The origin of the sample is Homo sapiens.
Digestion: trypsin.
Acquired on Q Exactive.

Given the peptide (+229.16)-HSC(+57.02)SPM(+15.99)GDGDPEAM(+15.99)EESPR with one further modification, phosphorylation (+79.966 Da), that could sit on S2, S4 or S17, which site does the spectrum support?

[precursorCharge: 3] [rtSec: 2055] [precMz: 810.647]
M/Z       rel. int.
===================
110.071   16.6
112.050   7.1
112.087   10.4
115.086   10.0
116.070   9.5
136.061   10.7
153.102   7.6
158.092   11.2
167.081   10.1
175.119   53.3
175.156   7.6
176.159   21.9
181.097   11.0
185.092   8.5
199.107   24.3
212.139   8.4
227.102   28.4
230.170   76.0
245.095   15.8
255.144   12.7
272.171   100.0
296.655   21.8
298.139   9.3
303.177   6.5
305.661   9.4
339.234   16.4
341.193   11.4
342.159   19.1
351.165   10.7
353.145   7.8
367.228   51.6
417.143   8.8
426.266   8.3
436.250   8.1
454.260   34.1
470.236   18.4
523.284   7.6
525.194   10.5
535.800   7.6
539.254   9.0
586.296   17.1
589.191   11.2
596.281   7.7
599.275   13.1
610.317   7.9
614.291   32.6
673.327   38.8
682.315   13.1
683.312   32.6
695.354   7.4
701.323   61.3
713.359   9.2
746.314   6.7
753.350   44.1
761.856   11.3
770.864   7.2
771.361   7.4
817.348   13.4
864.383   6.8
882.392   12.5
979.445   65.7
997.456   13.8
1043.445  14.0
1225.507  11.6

It is S17, and not S4, that fits b(4)^2+ at 351.165 and b(4) at 701.323. On the basis of b(2) at 454.260, b(3) at 614.291 and b(4) at 701.323, the site that fits is S17, not S2. site: S17 | peptide: (+229.16)-HSC(+57.02)SPM(+15.99)GDGDPEAM(+15.99)EES(+79.97)PR.

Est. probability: 99%
Identified fragments: 272.17: y(2) | 230.17: whole tag | 701.32: b(4) | 175.12: y(1) | 367.23: b(1) | 673.33: a(4) | 454.26: b(2) | 683.31: b(4)-18 | 614.29: b(3) | 227.10: internal-PE | 199.11: internal-PE-28 | 342.16: b(4)-18^2+ | 470.24: y(4)-98 | 586.30: a(3) | 110.07: imm H | 339.23: a(1) | 245.10: internal-PM(+15.99) | 1043.45: y(9)-98 | 817.35: y(7)-98 | 599.28: y(5)-98 | 255.14: y(2)-17 | 1225.51: b(10)-64 | 341.19: y(3)-98 | 158.09: y(1)-17 | 589.19: internal-PM(+15.99)GDGD | 351.17: b(4)^2+ | 112.09: imm R-17 | 167.08: internal-SP-18 | 298.14: internal-PEA | 417.14: internal-PM(+15.99)GD | 185.09: internal-SP | 426.27: a(2) | 436.25: b(2)-18 | 596.28: b(3)-18 | 746.31: y(6)-98